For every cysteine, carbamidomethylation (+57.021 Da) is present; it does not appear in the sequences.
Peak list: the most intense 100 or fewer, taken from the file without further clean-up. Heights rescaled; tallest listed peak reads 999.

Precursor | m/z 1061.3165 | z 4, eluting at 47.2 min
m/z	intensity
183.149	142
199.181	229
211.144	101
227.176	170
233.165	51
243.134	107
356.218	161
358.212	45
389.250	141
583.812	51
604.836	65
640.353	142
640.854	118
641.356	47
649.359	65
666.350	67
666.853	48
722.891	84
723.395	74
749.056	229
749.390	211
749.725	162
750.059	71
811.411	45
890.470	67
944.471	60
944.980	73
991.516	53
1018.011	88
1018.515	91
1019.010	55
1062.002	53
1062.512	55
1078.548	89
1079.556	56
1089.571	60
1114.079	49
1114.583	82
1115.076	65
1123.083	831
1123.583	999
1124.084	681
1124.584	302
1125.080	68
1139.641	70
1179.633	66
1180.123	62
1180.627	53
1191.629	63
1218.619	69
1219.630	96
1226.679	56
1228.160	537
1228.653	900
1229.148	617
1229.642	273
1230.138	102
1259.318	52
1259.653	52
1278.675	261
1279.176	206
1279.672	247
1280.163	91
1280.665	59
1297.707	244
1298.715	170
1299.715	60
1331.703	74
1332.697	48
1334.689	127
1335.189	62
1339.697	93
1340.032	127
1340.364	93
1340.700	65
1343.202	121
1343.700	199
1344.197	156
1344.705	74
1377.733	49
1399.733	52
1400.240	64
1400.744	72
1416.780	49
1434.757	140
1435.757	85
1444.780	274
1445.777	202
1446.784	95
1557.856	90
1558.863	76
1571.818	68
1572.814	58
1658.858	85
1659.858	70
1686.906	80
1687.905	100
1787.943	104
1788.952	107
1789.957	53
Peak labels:
183.149	internal-PI-28
199.181	a2
211.144	internal-PI
227.176	b2
243.134	internal-IE
356.218	b3
358.212	internal-PLF
389.250	y3
604.836	b11-18(2+)
640.353	b12-18(2+)
640.854	b12-18(2+) M+1
641.356	b12-18(2+) M+2
649.359	b12(2+)
722.891	b13(2+)
723.395	b13(2+) M+1
749.056	y22(3+)
749.390	y22(3+) M+1
749.725	y22(3+) M+2
750.059	y22(3+) M+3
890.470	y9
944.471	y19(2+)
944.980	y19(2+) M+1
991.516	y10
1018.011	y20(2+)
1018.515	y20(2+) M+1
1019.010	y20(2+) M+2
1078.548	y11
1079.556	y11 M+1
1114.079	y22-18(2+)
1114.583	y22-17(2+)
1115.076	y22-17(2+) M+1
1123.083	y22(2+)
1123.583	y22(2+) M+1
1124.084	y22(2+) M+2
1124.584	y22(2+) M+3
1139.641	b10
1179.633	y23(2+)
1191.629	y12
1219.630	y24-17(2+)
1226.679	b11
1228.160	y24(2+)
1228.653	y24(2+) M+1
1229.148	y24(2+) M+2
1229.642	y24(2+) M+3
1278.675	y13
1279.672	y13 M+1
1280.665	y13 M+2
1297.707	b12
1298.715	b12 M+1
1299.715	b12 M+2
1334.689	y26-17(2+)
1335.189	y26-17(2+) M+1
1343.202	y26(2+)
1343.700	y26(2+) M+1
1344.197	y26(2+) M+2
1344.705	y26(2+) M+3
1377.733	y14
1399.733	y27(2+)
1400.240	y27(2+) M+1
1400.744	y27(2+) M+2
1416.780	a13
1434.757	y15
1435.757	y15 M+1
1444.780	b13
1445.777	b13 M+1
1446.784	b13 M+2
1557.856	b14
1558.863	b14 M+1
1571.818	y16
1572.814	y16 M+1
1658.858	y17
1659.858	y17 M+1
1686.906	b15
1687.905	b15 M+1
1787.943	b16
1788.952	b16 M+1
1789.957	b16 M+2
Candidate peptides:
#1 IIEIEGNRLTSAFIETPIPLFTQSHGVSLSTGSGGKDLTR (0.99)
Mods: none; Intensity explained: 88%; Backbone bonds with an ion: 23 of 39; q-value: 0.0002

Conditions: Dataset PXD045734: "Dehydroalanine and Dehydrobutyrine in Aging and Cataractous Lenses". The origin of the sample is Homo sapiens. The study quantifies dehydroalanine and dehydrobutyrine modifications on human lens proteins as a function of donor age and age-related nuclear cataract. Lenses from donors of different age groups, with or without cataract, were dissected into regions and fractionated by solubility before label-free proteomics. Proteolysis: trypsin. Fragmentation by HCD; spectra measured on Q Exactive.